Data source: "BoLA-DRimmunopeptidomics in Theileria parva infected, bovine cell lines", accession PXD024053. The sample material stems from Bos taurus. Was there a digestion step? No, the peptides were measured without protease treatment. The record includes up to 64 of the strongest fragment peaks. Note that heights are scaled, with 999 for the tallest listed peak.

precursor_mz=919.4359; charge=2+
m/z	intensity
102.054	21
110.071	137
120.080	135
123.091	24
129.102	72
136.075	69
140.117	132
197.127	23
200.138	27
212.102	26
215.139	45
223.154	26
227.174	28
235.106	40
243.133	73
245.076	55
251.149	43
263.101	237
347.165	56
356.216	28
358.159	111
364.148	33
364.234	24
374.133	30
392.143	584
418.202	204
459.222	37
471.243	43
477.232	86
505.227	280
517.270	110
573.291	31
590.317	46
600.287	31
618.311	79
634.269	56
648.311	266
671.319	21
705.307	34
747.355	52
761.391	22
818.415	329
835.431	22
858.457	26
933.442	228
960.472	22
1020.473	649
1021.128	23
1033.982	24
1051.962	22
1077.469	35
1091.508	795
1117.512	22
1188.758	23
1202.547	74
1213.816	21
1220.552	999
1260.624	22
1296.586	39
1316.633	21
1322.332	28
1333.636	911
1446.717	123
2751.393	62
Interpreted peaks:
1220.552,y12+
1333.636,y13+
1091.508,y11+
1020.473,y10+
392.143,b3+
818.415,y8+
505.227,b4+
648.311,y6+
263.101,b2+
933.442,y9+
418.202,y4+
120.080,Imm-F
1446.717,y14+
358.159,int(DEI)
517.270,y5+
477.232,a4+
618.311,b5+
1202.547,y12-H2O+
243.133,int(EI)
347.165,y3+
245.076,int(DE)
747.355,b6+
590.317,a5+
215.139,int(EI-CO)
471.243,int(DEIL)
235.106,a2+
1077.469,b10+
364.148,a3+
374.133,b3-H2O+
356.216,int(EIL)
227.174,int(IL)
761.391,y7+
102.054,Imm-E
Interpretation: FDEILEASDGIMVARGD
Match confidence: 99%
Mods: none; Formula: C78H124N20O29S; Calculated monoisotopic mass: 1836.8564 Da; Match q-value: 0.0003; Order not shown by the fragments: F1-D2, R15-D17